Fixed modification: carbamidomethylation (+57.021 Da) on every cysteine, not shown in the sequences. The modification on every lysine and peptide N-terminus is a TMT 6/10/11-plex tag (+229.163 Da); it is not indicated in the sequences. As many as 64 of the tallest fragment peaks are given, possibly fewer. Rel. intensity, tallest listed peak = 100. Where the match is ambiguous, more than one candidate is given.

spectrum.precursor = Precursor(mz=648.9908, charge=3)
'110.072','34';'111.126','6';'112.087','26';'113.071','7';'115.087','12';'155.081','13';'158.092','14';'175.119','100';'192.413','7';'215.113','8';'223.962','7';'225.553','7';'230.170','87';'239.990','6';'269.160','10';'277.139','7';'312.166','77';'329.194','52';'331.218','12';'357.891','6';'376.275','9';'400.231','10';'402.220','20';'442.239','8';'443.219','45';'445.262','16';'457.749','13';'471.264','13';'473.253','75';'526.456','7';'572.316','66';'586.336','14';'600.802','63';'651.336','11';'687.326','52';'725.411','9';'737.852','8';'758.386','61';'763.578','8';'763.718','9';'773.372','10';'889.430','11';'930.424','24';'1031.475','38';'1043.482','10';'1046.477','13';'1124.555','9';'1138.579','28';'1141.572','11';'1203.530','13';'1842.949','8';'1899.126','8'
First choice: GGEIRGDTGGEDTAAPGR
Reliability: firm
Precursor mass error: +0.3 ppm | Protein's organism: Homo sapiens | Specificity: one end was not made by the enzyme | Order not shown by the fragments: G1-E3, G6-D7, G9-D12, P16-G17
Fragment assignments:
'110.072','34' "n/a";'111.126','6' "n/a";'112.087','26' "immonium R-NH3";'113.071','7' "n/a";'115.087','12' "n/a";'155.081','13' "internal PG";'158.092','14' "y1-NH3";'175.119','100' "y1";'192.413','7' "n/a";'215.113','8' "y2-NH3";'223.962','7' "n/a";'225.553','7' "n/a";'230.170','87' "tag ion";'239.990','6' "n/a";'269.160','10' "n/a";'277.139','7' "n/a";'312.166','77' "y3-NH3";'329.194','52' "y3";'331.218','12' "n/a";'357.891','6' "n/a";'376.275','9' "n/a";'400.231','10' "y4";'402.220','20' "n/a";'442.239','8' "internal IRGD";'443.219','45' "n/a";'445.262','16' "a3";'457.749','13' "b7 2+";'471.264','13' "y5";'473.253','75' "b3";'526.456','7' "n/a";'572.316','66' "y6";'586.336','14' "b4";'600.802','63' "n/a";'651.336','11' "n/a";'687.326','52' "b12 2+";'725.411','9' "b5-NH3";'737.852','8' "b13 2+";'758.386','61' "n/a";'763.578','8' "n/a";'763.718','9' "n/a";'773.372','10' "b14 2+";'889.430','11' "n/a";'930.424','24' "y10";'1031.475','38' "y11";'1043.482','10' "n/a";'1046.477','13' "n/a";'1124.555','9' "n/a";'1138.579','28' "n/a";'1141.572','11' "n/a";'1203.530','13' "y13";'1842.949','8' "n/a";'1899.126','8' "n/a"

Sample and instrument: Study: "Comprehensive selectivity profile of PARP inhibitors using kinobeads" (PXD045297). Origin (species): Homo sapiens. Conditions of this sample: material: lysate mix of HEK293, K-562, HepG2 cells and placenta; method: kinobeads pull-down, TMT labelled. Protease: trypsin.